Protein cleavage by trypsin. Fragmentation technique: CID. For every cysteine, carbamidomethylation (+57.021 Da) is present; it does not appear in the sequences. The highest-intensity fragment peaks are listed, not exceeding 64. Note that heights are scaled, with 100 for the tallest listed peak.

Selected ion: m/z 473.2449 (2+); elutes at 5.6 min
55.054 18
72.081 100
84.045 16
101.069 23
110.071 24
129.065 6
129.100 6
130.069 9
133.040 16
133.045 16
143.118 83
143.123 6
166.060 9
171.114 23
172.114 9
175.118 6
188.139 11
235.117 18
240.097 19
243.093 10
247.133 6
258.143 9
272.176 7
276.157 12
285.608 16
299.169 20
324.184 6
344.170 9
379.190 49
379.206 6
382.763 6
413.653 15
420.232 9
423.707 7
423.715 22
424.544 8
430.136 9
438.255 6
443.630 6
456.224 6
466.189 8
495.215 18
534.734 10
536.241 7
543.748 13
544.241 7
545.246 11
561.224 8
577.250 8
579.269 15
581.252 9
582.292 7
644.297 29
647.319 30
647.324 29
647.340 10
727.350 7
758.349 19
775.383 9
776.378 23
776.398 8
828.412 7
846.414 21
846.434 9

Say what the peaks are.
- y2 +EK, 276.16
- y5 +ELE, 647.32
- y6 +Q, 775.38
- y7 +A, 846.41
- y7++, 423.72
- b2 +VA, 171.11
- b3 +Q, 299.17
- y1-H2O, 129.10
- y2-H2O, 258.14
- y6-NH3, 758.35
- y6-H2O++, 379.19
- y7-H2O, 828.41
- a2, 143.12
- imm V, 72.08
- imm E-H2O, 84.05
- imm Q, 101.07

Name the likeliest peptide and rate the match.
VAQELEEK
Match probability: 0.85
Lower-ranked matches: none of these - 0.15

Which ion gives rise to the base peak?
Ion imm V is the peak at m/z 72.081: the immonium ion of valine.

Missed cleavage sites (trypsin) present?
The peptide contains none.

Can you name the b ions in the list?
b2 and b3.